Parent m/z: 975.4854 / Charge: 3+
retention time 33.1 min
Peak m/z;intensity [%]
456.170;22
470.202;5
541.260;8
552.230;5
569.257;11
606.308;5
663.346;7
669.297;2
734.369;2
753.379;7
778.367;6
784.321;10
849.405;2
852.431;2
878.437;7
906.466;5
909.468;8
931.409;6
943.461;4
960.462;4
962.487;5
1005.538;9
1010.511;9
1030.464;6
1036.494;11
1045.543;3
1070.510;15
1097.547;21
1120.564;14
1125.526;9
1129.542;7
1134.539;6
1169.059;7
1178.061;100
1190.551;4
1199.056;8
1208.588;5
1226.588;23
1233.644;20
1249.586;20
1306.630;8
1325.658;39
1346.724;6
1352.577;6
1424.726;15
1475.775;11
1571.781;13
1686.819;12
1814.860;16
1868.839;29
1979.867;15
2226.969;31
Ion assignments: 663.346 -> y5, 778.367 -> y6 +D, 906.466 -> y7 +K, 1120.564 -> y9 +DV, 1233.644 -> y10 +L, 1346.724 -> y11 +I, 1475.775 -> y12 +E, 960.462 -> y16^2+, 1070.510 -> y18^2+ +GY, 1134.539 -> y19^2+ +Q, 1199.056 -> y20^2+ +E, 1005.538 -> b9, 1249.586 -> b11 +ED, 1125.526 -> y19-H2O^2+, 1190.551 -> y20-NH3^2+
ID: TVLLTEQGYEDAEEILDVKDLYDPR
Certainty: high
Modifications: none
Chemical formula: C129H202N30O47
Monoisotopic mass: 2923.4339 Da
Bonds covered: 12 of 24
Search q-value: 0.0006
Order taken from the database: T1-T5, G8-Y9, E10-D11, A12-E13, D17-V18, L21-R25
Probably mixed in: NPEDIPWGEAGADFVVESTGVFTDKDK [z=3] - 456.170 -> b4, 569.257 -> b5, 606.308 -> y5, 753.379 -> y6, 909.468 -> y8, 1010.511 -> y9, 1097.547 -> y10, 1226.588 -> y11, 1325.658 -> y12, 1352.577 -> b13, 1424.726 -> y13, 1686.819 -> y15

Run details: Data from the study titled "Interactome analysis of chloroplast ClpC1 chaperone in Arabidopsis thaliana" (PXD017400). The sample originates from Arabidopsis thaliana. Conditions of this sample: material: rosette leaf, StrepTactin affinity eluate. Digestion: trypsin. Mass spectrometer used: Q Exactive.